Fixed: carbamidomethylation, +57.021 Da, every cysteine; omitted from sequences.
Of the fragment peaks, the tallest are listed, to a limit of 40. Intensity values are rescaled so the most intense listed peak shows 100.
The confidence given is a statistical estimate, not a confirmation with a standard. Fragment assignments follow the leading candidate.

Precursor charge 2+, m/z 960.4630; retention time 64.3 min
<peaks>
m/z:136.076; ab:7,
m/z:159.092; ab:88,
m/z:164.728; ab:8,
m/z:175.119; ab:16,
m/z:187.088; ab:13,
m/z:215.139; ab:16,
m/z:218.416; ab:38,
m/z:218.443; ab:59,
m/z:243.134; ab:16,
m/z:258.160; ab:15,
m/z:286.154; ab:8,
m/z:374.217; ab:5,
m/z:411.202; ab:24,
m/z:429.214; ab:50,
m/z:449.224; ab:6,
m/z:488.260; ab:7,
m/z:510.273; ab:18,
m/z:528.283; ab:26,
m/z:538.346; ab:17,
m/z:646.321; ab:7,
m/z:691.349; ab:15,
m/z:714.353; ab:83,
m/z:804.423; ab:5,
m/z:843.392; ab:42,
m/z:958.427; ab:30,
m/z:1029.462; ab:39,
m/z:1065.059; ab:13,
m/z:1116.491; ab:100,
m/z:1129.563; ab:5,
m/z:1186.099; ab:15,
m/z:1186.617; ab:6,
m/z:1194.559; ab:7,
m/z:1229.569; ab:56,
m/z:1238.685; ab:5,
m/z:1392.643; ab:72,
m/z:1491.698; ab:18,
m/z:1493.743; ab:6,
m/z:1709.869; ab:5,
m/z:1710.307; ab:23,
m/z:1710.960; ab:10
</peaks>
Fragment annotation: y1+ +R 175.12; y3+ +QA 374.22; y4+ +N 488.26; y6+ +PE 714.35; y7+ +E 843.39; y8+ +D 958.43; y9+ +A 1029.46; y10+ +S 1116.49; y11+ +L 1229.57; y12+ +Y 1392.64; y13+ +V 1491.70; b2+ +EL 243.13; b3+ +W 429.21; b4+ +V 528.28; b5+ +Y 691.35; b6+ +L 804.42; b3-H2O+ 411.20; b4-H2O+ 510.27; a2+ 215.14; int WV-CO 258.16; int WV 286.15; Imm-Y 136.08; Imm-W 159.09
Top candidate: ELWVYLSADEPENQAR, probability 99%
Elemental formula: C85H126N22O29 | Calculated monoisotopic mass: 1918.9061 Da | Error: +2.8 ppm | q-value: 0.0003 | Measured neutral mass: 1918.911 Da | Order not fixed by the main ion series: E1-L2, P11-E12, Q14-A15

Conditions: Sample species: Drosophila melanogaster. The sample: material: flight muscle. Protein digestion was performed with trypsin. Tandem mass spectra were obtained on Q Exactive HF by means of HCD fragmentation.